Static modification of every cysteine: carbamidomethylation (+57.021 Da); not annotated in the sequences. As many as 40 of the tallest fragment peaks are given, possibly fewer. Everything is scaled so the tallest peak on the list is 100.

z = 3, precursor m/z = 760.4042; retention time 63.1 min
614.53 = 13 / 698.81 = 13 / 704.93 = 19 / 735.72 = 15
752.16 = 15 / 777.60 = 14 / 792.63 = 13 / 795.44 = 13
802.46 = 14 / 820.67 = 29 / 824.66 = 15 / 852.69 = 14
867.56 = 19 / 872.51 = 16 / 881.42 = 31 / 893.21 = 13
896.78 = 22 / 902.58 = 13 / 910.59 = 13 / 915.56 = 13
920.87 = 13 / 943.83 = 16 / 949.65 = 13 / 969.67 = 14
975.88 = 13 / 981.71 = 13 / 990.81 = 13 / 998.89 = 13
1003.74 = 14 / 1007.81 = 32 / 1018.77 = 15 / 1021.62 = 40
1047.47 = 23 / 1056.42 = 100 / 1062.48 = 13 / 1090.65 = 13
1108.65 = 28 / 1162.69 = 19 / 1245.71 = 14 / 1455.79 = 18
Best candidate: APPPIAYNPLHSPFYPLAASR, 90%
PTMs: none; Chemical formula: C109H159N27O27; Theoretical neutral mass: 2278.1899 Da; Mass error: +0.4 ppm; Share of listed intensity explained: 41%; Bonds covered: 9 of 20; Observed mass: 2278.191 Da
What each peak is:
614.53: y6
752.16: b14++
777.60: y7
824.66: b15-H2O++ or b8
902.58: y16++
1007.81: y18++
1021.62: y9
1056.42: y19++
1090.65: y10-H2O
1108.65: y10
1245.71: y11
1455.79: y13

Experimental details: This sample is of Pogona vitticeps origin. Digestion: trypsin. Data were collected on Orbitrap Fusion Lumos. Low-resolution MS/MS; allow 0.5 m/z on fragment masses.